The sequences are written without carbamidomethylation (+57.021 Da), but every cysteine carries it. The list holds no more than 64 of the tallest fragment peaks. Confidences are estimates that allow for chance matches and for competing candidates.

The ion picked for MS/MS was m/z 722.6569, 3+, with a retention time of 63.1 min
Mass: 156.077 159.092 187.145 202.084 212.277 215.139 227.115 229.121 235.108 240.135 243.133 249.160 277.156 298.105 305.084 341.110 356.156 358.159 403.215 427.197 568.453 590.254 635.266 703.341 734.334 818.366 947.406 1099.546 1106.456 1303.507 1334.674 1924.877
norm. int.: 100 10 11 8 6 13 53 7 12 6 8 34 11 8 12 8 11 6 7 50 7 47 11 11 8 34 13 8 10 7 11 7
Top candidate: YIENDVEADGLEDLYAEAH
Estimated probability: 0.99
PTMs: none; Molecular formula: C94H136N22O37; Mass error: +2.4 ppm; Matched intensity: 78%; Backbone bonds with an ion: 12 of 18; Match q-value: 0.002; Protein: Large ribosomal subunit protein uL18 C-terminal eukaryotes domain-containing protein (SMACR_05557, A0A8S8ZYM3); Residues: 64-82; Cleavage: one end was not made by the enzyme; Stretches of unproven order: Y1-I2, E3-D5, E7-G10
Assignments: 156.077 (y1), 227.115 (y2), 356.156 (y3), 427.197 (y4), 590.254 (y5), 703.341 (y6), 818.366 (y7), 947.406 (y8), 277.156 (b2), 635.266 (b5), 734.334 (b6), 1106.456 (b10), 249.160 (a2), 215.139 (internal-IE-28), 235.108 (internal-YA), 243.133 (internal-IE), 358.159 (internal-LED)

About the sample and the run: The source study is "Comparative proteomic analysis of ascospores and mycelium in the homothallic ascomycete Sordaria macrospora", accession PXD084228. The analysed material came from Sordaria macrospora. The sample: genotype: wild type; medium: SWG medium. The protein sample was treated with trypsin for digestion. Fragmentation by HCD; spectra measured on Q Exactive HF.